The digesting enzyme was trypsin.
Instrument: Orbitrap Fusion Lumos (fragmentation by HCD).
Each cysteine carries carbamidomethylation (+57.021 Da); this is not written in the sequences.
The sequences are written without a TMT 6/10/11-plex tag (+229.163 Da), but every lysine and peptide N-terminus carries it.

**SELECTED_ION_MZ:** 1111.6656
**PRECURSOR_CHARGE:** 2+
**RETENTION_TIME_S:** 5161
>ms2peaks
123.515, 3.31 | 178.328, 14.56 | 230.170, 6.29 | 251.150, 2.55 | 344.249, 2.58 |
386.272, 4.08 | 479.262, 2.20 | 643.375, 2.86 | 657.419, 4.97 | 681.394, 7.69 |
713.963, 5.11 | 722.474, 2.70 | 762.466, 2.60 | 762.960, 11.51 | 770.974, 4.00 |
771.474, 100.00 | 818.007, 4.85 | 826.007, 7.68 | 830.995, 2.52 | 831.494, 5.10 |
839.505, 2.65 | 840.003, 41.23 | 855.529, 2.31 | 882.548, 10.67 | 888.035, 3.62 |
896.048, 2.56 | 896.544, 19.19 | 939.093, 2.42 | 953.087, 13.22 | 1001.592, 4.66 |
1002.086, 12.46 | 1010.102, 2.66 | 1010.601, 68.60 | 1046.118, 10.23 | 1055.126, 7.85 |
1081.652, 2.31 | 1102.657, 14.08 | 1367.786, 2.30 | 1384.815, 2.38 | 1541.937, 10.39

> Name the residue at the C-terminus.
The residue is leucine or isoleucine (L/I).

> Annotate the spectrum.
681.39 (y6), 386.27 (b1 +R), 643.38 (b3 +QE), 855.53 (b5 +LV), 657.42 (b7^2 +TK), 713.96 (b8^2 +I), 1541.94 (b9 +D), 771.47 (b9^2), 840.00 (b10^2 +H), 896.54 (b11^2 +I), 953.09 (b12^2 +L), 1010.60 (b13^2 +D), 1046.12 (b14^2 +A), 762.47 (b9-H2O^2), 762.96 (b9-NH3^2), 831.00 (b10-H2O^2), 831.49 (b10-NH3^2), 888.04 (b11-NH3^2), 1001.59 (b13-H2O^2), 1002.09 (b13-NH3^2), 1102.66 (parent-H2O^2), 251.15 (int(HI)), 479.26 (int(IDHI)), 230.17 (tag ion)

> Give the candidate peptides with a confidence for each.
RQELVTKIDHILDAL
ID confidence: 0.99
Runners-up: none

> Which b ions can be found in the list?
b1, b3, b5, b7, b8, b9, b10, b11, b12, b13 and b14.

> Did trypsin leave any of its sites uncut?
The peptide has 2, after R1 and K7.

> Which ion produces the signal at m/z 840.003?
m/z: 840.003 | Ion: b10^2 | Description: the first 10 residues (RQELVTKIDH), charge 2+

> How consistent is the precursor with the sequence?
Error -1.5 ppm vs. calculated m/z 1111.6673.